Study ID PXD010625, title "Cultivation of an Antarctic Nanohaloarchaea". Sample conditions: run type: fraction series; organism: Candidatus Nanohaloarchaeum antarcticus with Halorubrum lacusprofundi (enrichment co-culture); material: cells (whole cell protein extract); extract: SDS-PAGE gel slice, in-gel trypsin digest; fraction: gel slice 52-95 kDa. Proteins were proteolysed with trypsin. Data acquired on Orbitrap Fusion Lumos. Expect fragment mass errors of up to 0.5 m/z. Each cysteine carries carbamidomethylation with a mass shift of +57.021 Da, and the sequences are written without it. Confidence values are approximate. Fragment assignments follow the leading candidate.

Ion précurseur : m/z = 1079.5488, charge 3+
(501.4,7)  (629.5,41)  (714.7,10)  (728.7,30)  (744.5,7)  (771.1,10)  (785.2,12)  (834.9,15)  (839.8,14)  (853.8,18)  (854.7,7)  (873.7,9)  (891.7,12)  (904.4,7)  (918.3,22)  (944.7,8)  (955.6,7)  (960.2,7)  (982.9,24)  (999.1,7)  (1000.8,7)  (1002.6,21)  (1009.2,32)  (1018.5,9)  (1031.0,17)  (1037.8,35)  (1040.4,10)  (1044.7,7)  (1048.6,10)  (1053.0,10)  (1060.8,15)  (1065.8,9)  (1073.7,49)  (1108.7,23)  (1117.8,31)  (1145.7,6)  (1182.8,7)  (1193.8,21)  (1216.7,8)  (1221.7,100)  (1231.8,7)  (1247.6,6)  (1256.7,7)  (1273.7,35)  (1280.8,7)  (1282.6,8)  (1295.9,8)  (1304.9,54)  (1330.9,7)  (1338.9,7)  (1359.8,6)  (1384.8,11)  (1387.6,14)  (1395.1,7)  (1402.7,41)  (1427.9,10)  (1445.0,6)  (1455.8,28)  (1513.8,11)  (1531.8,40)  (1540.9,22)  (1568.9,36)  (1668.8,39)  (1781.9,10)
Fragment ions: y5 629.5, y6 +D 744.5, y7 +E 873.7, y8 +E 1002.6, y9 +D 1117.8, y10 +V 1216.7, y11 +G 1273.7, y12 +E 1402.7, y13 +E 1531.8, y14 +H 1668.8, y14++ 834.9, y15 +L 1781.9, y15++ 891.7, y16++ +H 960.2, y22++ 1338.9, y24++ +VI 1445.0, b9 1108.7, b10 +L 1221.7, b12 +PH 1455.8, b12++ 728.7, b13 +L 1568.9, b13++ 785.2, b14++ +H 853.8, b15++ +E 918.3, b16++ +E 982.9, b18++ +GV 1060.8, b20++ +DE 1182.8, b22++ +ED 1304.9, b26+++ 1031.0, y11-NH3 1256.7, y12-H2O 1384.8, y13-H2O 1513.8, b22-H2O++ 1295.9, a10 1193.8, a12 1427.9, precursor-H2O+++ 1073.7
Peptide call: ANYVIDRYLLPHLHEEGVDEEDVRINK
Reliability: 98%
Modified residues: none
Molecular formula: C143H222N40O46
Monoisotopic mass: 3235.6262 Da
Matched intensity: 74%
Bond coverage: 17 of 26
Order not shown by the fragments: A1-Y3, V4-I5, D6-L9, V23-N26